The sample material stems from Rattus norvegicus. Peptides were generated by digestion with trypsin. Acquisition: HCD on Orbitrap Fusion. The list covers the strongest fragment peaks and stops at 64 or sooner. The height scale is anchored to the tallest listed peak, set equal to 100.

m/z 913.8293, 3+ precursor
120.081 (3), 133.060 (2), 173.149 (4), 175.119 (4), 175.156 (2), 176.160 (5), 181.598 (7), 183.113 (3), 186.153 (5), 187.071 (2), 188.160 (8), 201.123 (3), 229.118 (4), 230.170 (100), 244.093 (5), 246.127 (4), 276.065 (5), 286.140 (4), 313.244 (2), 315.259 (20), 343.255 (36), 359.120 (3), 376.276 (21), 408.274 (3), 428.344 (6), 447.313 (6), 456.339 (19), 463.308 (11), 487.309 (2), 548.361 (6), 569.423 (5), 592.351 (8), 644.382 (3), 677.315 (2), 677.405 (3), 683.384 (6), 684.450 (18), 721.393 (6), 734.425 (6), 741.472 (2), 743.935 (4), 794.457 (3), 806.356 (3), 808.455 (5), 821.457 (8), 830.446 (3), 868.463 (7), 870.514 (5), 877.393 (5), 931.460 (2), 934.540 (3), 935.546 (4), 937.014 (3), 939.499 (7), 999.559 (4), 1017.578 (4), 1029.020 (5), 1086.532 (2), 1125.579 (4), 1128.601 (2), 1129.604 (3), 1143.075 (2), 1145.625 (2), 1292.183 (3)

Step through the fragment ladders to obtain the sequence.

Taking the precursor at m/z 913.8293 with its charge of 3+, we get a neutral mass of 2738.466 Da.

Series: y; read from: C-terminus; start: water plus a proton (19.018):
y1 376.276: +357.258 = K(+229.16)
y2 463.308: +87.032 = S
y3 592.351: +129.043 = E
y4 721.393: +129.042 = E
y5 868.463: +147.070 = F
y6 939.499: +71.036 = A
y7 1125.579: +186.080 = W
Delta (MH+ - last y): 1613.89 = a gap of unknown composition

From the N-terminus, the b series, with one proton (1.007) as its origin:
b1 343.255: +342.248 = L/I with the terminal +229.16
b2 456.339: +113.084 = L/I
b3 569.423: +113.084 = L/I
b4 684.450: +115.027 = D
b5 741.472: +57.022 = G
b6 870.514: +129.042 = E
b7 999.559: +129.045 = E
b8 1128.601: +129.042 = E

b 1128.601 plus y 1125.579 differs from the neutral mass plus two protons by 486.30 = a mass that would fit E + K(+229.16)

So far the sequence reads [+229.1629]-LLLDGEEE<gap 486.30>WAFEESK[+229.1629], with masses in place of the unread parts. L is written for L/I.

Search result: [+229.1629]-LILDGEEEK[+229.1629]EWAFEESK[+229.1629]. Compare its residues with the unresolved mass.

486.30: K[+229.1629]E, 486.300 by calculation
Total: 2738.462 Da calculated, 2738.466 Da from the precursor.

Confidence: confident
Annotated peaks:
230.170  intact tag
343.255  b1
376.276  y1
315.259  a1
456.339  b2
684.450  b4
463.308  y2
592.351  y3
939.499  y6
868.463  y5
428.344  a2
721.393  y4
734.425  b9-H2O(2+)
569.423  b3
870.514  b6
1125.579  y7
229.118  internal LD
999.559  b7
286.140  internal LDG
201.123  internal LD-CO
1129.604  b8 13C
120.081  Imm-F
741.472  b5
187.071  internal GE
487.309  internal EK[+229.1629]
1128.601  b8